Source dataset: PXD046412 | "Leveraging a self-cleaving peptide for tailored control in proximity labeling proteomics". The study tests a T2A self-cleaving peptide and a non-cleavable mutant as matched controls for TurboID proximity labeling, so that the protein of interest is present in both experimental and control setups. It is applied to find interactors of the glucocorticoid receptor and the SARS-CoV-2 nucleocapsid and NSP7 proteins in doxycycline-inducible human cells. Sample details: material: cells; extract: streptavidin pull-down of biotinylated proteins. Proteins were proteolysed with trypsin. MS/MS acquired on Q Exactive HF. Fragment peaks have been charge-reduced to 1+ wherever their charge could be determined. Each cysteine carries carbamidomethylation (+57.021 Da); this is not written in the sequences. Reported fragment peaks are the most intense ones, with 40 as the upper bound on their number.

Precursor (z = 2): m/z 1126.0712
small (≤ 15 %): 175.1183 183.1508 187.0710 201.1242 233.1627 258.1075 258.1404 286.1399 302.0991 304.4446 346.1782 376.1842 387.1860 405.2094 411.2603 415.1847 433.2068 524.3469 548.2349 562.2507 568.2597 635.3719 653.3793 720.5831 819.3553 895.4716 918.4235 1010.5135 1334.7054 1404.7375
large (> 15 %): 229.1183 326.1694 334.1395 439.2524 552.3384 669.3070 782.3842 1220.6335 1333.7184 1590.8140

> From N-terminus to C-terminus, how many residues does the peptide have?
Its length is 20 residues.

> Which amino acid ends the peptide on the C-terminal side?
Lysine, written K.

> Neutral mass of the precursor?
That works out to 2250.128 Da: (m/z − 1.00728) × 2.

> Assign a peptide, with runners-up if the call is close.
{"DLFGEVDAALPLDILTYEEK": "very high, 99%"}

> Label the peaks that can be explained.
y4 at 568.26, y5 at 669.31, y6 at 782.38, y7 at 895.47, y8 at 1010.51, y10 at 1220.63, y11 at 1333.72, y12 at 1404.74, y14 at 1590.81, b2 at 229.12, b3 at 376.18, b4 at 433.21, b5 at 562.25, b9 at 918.42, y2-H2O at 258.14, y3-H2O at 387.19, a2 at 201.12, a4 at 405.21, int(GE) at 187.07, int(DAA) at 258.11, int(GEV) at 286.14, int(PLD) at 326.17, int(FGE) at 334.14, int(LPLD) at 439.25, int(PLDIL) at 552.34

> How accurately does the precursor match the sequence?
A theoretical m/z of 1126.0726 puts the error at -1.3 ppm.